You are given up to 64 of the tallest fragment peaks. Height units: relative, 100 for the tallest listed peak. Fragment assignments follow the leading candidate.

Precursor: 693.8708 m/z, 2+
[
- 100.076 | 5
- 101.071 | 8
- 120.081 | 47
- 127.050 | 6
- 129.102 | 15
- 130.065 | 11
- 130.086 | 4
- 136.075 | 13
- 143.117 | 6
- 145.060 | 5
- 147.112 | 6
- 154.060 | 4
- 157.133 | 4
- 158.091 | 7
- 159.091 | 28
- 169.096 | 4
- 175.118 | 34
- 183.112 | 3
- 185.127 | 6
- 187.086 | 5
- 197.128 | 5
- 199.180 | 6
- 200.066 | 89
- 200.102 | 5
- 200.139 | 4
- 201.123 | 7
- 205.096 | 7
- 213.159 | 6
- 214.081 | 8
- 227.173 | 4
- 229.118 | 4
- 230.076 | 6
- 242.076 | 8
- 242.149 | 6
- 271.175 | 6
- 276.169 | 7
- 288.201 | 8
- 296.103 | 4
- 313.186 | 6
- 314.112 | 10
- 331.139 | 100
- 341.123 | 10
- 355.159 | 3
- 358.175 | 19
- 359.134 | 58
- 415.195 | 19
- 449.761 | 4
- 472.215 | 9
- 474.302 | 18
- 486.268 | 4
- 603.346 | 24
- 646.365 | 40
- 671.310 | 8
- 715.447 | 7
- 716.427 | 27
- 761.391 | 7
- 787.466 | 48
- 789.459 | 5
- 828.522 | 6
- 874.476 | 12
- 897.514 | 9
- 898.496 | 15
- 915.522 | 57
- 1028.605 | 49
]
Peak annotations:
175.118 y1+
288.201 y2+
474.302 y4+
603.346 y5+
716.427 y6+
787.466 y7+
915.522 y8+
1028.605 y9+
359.134 b2+
472.215 b3+
671.310 b5+
158.091 y1-NH3+
271.175 y2-NH3+
897.514 y8-H2O+
898.496 y8-NH3+
341.123 b2-H2O+
145.060 a1+
331.139 a2+
157.133 int(AI-CO)
185.127 int(AI)
200.102 int(QA)
213.159 int(VI)
242.149 int(LQ)
313.186 int(LQA)
101.071 Imm-Q
159.091 Imm-W
Proposed peptide: [+57.0215]-DWLQAIESVIR (prob. 50%); or D[+57.0215]WLQAIESVIR (prob. 15%)
Too few site-determining ions to place the modification firmly.

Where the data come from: Proteins were proteolysed with trypsin. The mass spectrometer used was Q Exactive HF, with HCD as the fragmentation method.